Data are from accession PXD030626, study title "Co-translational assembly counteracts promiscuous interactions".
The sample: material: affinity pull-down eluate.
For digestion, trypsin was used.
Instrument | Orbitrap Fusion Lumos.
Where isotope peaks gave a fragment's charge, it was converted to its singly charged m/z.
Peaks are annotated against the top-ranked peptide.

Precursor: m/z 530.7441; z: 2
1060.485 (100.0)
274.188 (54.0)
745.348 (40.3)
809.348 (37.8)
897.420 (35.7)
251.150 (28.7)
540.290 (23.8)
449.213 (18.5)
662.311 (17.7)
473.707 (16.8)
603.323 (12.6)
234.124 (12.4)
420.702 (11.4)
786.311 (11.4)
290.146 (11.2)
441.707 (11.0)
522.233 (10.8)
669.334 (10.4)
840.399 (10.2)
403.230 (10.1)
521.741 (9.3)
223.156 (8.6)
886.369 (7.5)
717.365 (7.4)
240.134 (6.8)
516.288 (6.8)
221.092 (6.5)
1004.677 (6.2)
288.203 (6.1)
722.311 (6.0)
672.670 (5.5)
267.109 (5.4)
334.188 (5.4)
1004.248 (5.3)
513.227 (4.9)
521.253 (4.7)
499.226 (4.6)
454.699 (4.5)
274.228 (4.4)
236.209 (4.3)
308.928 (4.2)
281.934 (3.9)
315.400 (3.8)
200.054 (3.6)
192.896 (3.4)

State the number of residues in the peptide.
9 residues long.

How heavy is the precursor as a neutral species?
Subtract 1.00728 from the m/z and multiply the result by 2: 1059.474 Da.

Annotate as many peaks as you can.
- 290.146: y2
- 403.230: y3
- 540.290: y4
- 669.334: y5
- 840.399: y7
- 420.702: y7²⁺
- 897.420: y8
- 449.213: y8²⁺
- 221.092: b2
- 886.369: b8
- 521.741: precursor-H2O²⁺
- 522.233: precursor-NH3²⁺
- 1060.485: precursor

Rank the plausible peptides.
YGGNEHIDR
Confidence: secure
Next best: none found

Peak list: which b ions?
b2 and b8.

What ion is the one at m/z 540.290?
It is y4 at m/z 540.290: the last 4 residues (HIDR), charge 1+.